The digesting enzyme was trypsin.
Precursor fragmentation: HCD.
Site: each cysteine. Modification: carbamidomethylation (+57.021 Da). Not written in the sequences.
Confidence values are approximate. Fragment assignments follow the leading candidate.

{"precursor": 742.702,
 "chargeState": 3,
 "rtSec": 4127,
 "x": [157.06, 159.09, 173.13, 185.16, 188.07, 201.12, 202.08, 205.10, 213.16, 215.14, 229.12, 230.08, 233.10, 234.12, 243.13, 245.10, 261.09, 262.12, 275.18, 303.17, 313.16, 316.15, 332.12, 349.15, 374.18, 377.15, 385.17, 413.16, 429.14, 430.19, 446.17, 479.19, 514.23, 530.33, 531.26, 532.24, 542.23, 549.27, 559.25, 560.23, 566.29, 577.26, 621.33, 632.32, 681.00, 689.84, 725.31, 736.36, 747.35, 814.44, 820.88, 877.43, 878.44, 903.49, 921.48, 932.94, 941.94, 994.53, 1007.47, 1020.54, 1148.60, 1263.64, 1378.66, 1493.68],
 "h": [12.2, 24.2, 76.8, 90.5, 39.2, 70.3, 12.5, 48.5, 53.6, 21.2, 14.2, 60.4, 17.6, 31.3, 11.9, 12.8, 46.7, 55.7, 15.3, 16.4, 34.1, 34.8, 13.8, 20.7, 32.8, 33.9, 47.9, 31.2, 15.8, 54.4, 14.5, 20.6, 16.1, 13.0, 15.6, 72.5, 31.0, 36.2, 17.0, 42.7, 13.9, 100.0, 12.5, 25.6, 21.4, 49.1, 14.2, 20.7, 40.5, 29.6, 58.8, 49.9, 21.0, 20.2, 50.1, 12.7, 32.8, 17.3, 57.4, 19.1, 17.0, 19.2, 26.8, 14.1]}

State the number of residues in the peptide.
Its length is 19 residues.

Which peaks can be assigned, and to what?
y5 at 621.33; y6 +D at 736.36; y8 +GK at 921.48; y9 +V at 1020.54; y10 +Q at 1148.60; y11 +D at 1263.64; y11^2 at 632.32; y12 +N[Deamidated] at 1378.66; y12^2 at 689.84; y13 +D at 1493.68; y13^2 at 747.35; y14^2 +F at 820.88; y15^2 +L at 877.43; y16^2 +E at 941.94; y17^2 +M at 1007.47; b2 +VI at 213.16; y10-NH3^2 at 566.29; y16-H2O^2 at 932.94; a2 at 185.16; internal IME at 374.18; internal GKDE at 430.19

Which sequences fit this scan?
VIMELFDN[Deamidated]DQVGKDEFLGR, probability 0.99

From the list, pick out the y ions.
y5, y6, y8, y9, y10, y11, y12, y13, y14, y15, y16 and y17.

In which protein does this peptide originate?
Myoferlin (MYOF, Q9NZM1), residues 1211 to 1229.

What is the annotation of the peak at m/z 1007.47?
The signal at m/z 1007.47 corresponds to y17^2, namely the last 17 residues (MELFDNDQVGKDEFLGR), charge 2+.